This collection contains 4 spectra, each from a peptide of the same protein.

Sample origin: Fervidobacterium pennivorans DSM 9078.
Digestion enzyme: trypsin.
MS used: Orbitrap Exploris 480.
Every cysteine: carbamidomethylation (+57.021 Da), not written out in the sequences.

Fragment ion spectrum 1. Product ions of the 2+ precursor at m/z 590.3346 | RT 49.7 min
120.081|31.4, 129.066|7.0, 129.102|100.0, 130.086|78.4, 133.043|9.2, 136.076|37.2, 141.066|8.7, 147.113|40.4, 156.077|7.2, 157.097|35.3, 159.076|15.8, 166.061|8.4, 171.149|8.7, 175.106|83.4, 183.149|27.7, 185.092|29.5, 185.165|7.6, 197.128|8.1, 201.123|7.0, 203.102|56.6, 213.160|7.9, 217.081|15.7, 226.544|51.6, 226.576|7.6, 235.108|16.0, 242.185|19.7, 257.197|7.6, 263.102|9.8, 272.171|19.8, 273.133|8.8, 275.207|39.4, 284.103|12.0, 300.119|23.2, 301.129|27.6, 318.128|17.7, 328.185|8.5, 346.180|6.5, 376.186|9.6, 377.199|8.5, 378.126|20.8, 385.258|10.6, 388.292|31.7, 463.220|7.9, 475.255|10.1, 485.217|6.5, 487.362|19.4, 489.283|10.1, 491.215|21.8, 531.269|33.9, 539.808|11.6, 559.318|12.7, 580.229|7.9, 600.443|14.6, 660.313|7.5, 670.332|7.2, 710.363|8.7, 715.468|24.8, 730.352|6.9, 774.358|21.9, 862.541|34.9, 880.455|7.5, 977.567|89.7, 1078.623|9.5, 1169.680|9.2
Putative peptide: TTDFDIVIKK
Probability: 99%
Marked peaks: 120.081: immonium F, 129.102: y1-H2O, 130.086: y1-NH3, 147.113: y1, 175.106: a2, 185.092: b2-H2O, 185.165: int. IV-CO, 203.102: b2, 213.160: int. IV, 217.081: int. TD, 235.108: int. DF-CO, 242.185: int. IK, 257.197: y2-H2O, 263.102: int. DF, 275.207: y2, 300.119: b3-H2O, 318.128: b3, 328.185: int. DIV, 376.186: int. FDI, 378.126: int. DFD, 388.292: y3, 475.255: int. FDIV, 487.362: y4, 489.283: y8++, 491.215: int. DFDI, 539.808: y9++, 580.229: b5, 600.443: y5, 715.468: y6, 774.358: b7-H2O, 862.541: y7, 977.567: y8, 1078.623: y9

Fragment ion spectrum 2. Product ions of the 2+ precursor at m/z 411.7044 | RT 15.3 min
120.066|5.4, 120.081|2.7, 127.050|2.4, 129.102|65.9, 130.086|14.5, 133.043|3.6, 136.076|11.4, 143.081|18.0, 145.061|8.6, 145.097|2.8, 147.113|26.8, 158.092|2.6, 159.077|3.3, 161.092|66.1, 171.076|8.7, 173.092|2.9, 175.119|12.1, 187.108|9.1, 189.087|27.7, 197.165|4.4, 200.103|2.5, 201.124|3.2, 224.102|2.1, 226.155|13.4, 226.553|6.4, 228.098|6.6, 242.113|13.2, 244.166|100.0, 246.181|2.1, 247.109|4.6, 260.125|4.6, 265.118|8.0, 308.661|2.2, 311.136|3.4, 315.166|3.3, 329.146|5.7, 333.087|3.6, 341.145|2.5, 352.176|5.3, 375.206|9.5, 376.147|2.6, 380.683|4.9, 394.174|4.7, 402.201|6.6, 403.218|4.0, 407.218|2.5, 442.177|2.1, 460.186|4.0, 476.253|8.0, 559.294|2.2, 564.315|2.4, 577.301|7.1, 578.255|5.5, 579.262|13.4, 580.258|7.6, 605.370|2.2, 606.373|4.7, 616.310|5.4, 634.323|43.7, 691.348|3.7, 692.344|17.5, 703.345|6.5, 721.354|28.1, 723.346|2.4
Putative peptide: TSGTTMPK
Probability: 99%
Marked peaks: 127.050: int. SG-H2O, 129.102: y1-H2O, 130.086: y1-NH3, 145.061: int. SG, 147.113: y1, 159.077: int. GT, 161.092: a2, 171.076: b2-H2O, 189.087: b2, 226.155: y2-H2O, 228.098: b3-H2O, 242.113: int. GTT-H2O, 244.166: y2, 260.125: int. GTT, 308.661: y6-H2O++, 329.146: b4-H2O, 352.176: y7-H2O++, 375.206: y3, 476.253: y4, 559.294: y5-H2O, 577.301: y5, 616.310: y6-H2O, 634.323: y6, 703.345: y7-H2O, 721.354: y7

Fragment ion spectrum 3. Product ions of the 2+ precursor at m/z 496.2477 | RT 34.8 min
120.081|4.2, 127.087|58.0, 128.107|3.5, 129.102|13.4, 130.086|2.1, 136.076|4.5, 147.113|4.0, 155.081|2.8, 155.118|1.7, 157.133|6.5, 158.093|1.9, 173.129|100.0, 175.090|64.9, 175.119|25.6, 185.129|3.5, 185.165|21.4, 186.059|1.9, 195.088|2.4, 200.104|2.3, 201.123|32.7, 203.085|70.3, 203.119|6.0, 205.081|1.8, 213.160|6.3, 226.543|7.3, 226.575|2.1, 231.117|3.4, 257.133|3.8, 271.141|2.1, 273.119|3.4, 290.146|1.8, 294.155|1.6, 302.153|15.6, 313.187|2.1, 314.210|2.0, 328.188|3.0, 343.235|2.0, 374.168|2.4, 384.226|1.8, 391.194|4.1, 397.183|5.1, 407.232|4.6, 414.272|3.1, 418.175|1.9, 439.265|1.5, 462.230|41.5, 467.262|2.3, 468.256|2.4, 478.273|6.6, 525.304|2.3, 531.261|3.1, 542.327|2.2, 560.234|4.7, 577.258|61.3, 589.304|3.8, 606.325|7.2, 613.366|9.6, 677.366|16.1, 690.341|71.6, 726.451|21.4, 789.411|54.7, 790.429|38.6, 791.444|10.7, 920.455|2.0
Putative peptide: AMVIDATDR
Probability: 99%
Marked peaks: 158.093: y1-NH3, 175.090: a2, 175.119: y1, 185.165: int. VI-CO, 203.085: b2, 203.119: int. MV-CO, 213.160: int. VI, 231.117: int. MV, 273.119: y2-NH3, 290.146: y2, 302.153: b3, 328.188: int. VID, 374.168: y3-NH3, 391.194: y3, 462.230: y4, 560.234: y5-NH3, 577.258: y5, 690.341: y6, 789.411: y7, 920.455: y8

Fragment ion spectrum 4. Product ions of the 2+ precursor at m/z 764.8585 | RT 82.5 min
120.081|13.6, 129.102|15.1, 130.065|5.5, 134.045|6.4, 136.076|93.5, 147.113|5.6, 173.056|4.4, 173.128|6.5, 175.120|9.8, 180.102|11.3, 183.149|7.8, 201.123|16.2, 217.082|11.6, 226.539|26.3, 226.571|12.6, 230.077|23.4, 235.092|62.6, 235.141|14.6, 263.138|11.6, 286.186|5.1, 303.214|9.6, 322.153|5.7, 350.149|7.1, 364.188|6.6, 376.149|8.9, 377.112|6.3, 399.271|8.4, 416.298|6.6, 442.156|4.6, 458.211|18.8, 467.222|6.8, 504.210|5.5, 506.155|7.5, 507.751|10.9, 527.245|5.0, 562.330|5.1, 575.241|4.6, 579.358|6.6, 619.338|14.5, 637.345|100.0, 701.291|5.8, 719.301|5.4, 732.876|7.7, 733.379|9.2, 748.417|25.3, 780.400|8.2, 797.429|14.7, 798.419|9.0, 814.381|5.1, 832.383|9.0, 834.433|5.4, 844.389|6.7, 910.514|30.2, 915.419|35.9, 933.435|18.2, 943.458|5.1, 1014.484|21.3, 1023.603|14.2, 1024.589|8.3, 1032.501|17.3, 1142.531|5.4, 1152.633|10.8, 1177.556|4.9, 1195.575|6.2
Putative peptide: APYDGAGSLTVYVTD
Probability: 99%
Marked peaks: 134.045: y1, 136.076: immonium Y, 217.082: y2-H2O, 235.092: y2, 364.188: int. TVY, 376.149: int. PYD, 504.210: b5, 575.241: b6, 701.291: b8-H2O, 719.301: b8, 814.381: b9-H2O, 832.383: b9, 915.419: b10-H2O, 933.435: b10, 1014.484: b11-H2O, 1032.501: b11, 1177.556: b12-H2O, 1195.575: b12

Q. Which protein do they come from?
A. Uncharacterized protein (Ferpe_1343, H9UD27).

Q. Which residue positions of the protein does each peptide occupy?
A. APYDGAGSLTVYVTD (301-315), TTDFDIVIKK (357-366), TSGTTMPK (571-578), AMVIDATDR (764-772).

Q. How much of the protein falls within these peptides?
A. 5% of the protein: 42 of 804 residues.